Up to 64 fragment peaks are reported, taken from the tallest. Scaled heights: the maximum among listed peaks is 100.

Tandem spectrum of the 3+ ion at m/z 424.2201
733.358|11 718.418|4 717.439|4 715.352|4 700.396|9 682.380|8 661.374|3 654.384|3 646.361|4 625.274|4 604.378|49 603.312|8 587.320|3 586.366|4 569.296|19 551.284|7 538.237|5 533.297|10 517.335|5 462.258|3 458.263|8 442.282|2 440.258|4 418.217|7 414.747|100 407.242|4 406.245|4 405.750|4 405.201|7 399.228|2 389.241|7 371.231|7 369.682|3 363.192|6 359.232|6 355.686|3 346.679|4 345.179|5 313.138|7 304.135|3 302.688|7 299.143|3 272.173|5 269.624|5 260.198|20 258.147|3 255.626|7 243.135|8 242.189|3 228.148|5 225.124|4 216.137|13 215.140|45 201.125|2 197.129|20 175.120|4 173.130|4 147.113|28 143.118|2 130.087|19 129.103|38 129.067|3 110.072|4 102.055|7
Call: DREHSIAVSEK
Assignment confidence: 99%
Mods: none | Chemical formula: C52H87N17O20 | Calculated mass: 1269.6313 Da | Intensity explained: 28% | Bond coverage: 6 of 10 | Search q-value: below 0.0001 | From protein: NYN domain-containing protein (MMP1050, Q6LYE1) | Residues: 170-180 | Taxon: Methanococcus maripaludis
Fragment annotation:
733.358|11[?] 718.418|4[?] 717.439|4[?] 715.352|4[?] 700.396|9[?] 682.380|8[?] 661.374|3[?] 654.384|3[?] 646.361|4[?] 625.274|4[b5] 604.378|49[?] 603.312|8[?] 587.320|3[?] 586.366|4[?] 569.296|19[?] 551.284|7[?] 538.237|5[b4] 533.297|10[y5] 517.335|5[?] 462.258|3[y4] 458.263|8[?] 442.282|2[?] 440.258|4[?] 418.217|7[precursor-H2O^3] 414.747|100[?] 407.242|4[?] 406.245|4[?] 405.750|4[?] 405.201|7[b7^2] 399.228|2[?] 389.241|7[?] 371.231|7[internal-SIAV] 369.682|3[b6^2] 363.192|6[y3] 359.232|6[?] 355.686|3[?] 346.679|4[?] 345.179|5[y3-H2O] 313.138|7[b5^2] 304.135|3[b5-H2O^2] 302.688|7[?] 299.143|3[?] 272.173|5[?] 269.624|5[b4^2] 260.198|20[?] 258.147|3[y2-H2O] 255.626|7[?] 243.135|8[?] 242.189|3[?] 228.148|5[?] 225.124|4[?] 216.137|13[?] 215.140|45[?] 201.125|2[?] 197.129|20[?] 175.120|4[?] 173.130|4[?] 147.113|28[y1] 143.118|2[?] 130.087|19[y1-NH3] 129.103|38[y1-H2O] 129.067|3[?] 110.072|4[immonium H] 102.055|7[immonium E]

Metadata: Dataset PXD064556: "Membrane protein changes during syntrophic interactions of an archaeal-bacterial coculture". Organisms in this study: Nitratidesulfovibrio vulgaris str. Hildenborough and Methanococcus maripaludis S2. Conditions of this sample: material: whole cells; medium: CCMA medium, anaerobic, 37 °C; time: stationary phase. Proteins were digested with trypsin. Acquired on Orbitrap Exploris 480 with HCD.